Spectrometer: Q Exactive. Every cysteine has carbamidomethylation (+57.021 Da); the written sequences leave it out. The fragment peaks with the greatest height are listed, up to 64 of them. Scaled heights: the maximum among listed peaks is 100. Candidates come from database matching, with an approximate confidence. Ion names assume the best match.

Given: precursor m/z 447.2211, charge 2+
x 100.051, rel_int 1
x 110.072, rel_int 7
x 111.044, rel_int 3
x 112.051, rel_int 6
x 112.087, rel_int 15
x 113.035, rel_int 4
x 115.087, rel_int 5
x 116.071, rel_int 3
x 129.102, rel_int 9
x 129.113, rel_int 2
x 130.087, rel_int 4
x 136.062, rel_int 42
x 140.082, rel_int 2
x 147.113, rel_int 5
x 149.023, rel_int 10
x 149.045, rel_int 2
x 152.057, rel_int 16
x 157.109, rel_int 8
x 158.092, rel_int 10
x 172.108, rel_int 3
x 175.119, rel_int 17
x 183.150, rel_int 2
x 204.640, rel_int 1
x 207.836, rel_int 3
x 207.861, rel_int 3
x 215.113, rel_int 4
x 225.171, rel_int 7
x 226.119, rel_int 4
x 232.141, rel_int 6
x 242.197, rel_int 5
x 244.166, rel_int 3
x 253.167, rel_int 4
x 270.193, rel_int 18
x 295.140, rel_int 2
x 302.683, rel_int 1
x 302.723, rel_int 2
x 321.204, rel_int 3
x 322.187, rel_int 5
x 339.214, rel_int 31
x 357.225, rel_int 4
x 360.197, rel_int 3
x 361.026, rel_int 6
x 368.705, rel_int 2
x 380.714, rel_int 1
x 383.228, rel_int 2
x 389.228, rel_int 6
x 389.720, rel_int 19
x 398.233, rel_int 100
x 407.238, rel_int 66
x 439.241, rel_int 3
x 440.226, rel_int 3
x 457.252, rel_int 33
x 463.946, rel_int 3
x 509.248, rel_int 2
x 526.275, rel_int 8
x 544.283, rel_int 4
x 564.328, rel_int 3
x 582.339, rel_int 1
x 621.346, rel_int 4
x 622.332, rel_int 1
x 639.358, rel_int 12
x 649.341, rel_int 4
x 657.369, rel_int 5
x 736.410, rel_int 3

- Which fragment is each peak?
  112.087 (imm. R-NH3), 129.113 (a1), 157.109 (y1-H2O), 158.092 (y1-NH3), 175.119 (y1), 215.113 (y2-NH3), 226.119 (int(PQ)), 232.141 (y2), 242.197 (a2), 253.167 (b2-NH3), 270.193 (b2), 339.214 (b3-H3PO4), 360.197 (y3), 398.233 (precursor-H3PO4²⁺), 439.241 (y4-H2O), 440.226 (y4-NH3), 457.252 (y4), 526.275 (y5-H3PO4), 564.328 (b5-H3PO4), 621.346 (b6-H3PO4), 639.358 (y6-H3PO4)

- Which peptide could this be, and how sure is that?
  RLS[Phospho]PQGR
Confidence in the match: 0.99